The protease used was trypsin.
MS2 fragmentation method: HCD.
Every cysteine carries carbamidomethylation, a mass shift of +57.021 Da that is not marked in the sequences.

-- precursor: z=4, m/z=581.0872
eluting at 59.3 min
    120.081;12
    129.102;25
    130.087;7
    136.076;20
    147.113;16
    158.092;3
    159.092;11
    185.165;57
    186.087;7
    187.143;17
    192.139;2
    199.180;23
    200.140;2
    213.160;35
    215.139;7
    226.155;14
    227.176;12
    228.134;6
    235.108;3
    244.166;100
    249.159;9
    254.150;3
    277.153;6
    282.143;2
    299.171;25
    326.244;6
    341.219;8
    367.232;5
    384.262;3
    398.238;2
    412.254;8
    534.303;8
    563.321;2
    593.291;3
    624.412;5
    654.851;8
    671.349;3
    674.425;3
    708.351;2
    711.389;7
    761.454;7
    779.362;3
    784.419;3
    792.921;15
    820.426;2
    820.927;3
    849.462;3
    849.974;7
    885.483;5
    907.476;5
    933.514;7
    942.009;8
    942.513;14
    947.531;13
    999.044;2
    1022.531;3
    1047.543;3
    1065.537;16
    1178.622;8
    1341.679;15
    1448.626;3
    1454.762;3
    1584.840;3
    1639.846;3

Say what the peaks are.
- Imm-F, 120.081
- y(1)-H2O+, 129.102
- y(1)-NH3+, 130.087
- Imm-Y, 136.076
- y(1)+, 147.113
- internal NA-CO, 158.092
- Imm-W, 159.092
- a(2)+, 185.165
- internal NA, 186.087
- internal LL-CO, 199.180
- internal AK, 200.140
- b(2)+, 213.160
- y(2)-H2O+, 226.155
- internal LL, 227.176
- internal LN, 228.134
- y(2)+, 244.166
- internal IY-CO, 249.159
- internal IY, 277.153
- internal LNA, 299.171
- b(3)+, 326.244
- internal LLN, 341.219
- internal LLNA, 412.254
- b(6)+, 624.412
- y(11)++, 654.851
- y(6)+, 708.351
- y(12)++, 711.389
- y(13)-NH3++, 784.419
- y(13)++, 792.921
- y(14)++, 849.462
- y(16)++, 942.009
- y(16)++ isotope, 942.513
- y(8)+, 1022.531
- y(13)+, 1584.840

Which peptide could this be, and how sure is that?
LVLLNAIYLSAKWKTTFDPK
Conf.: 99%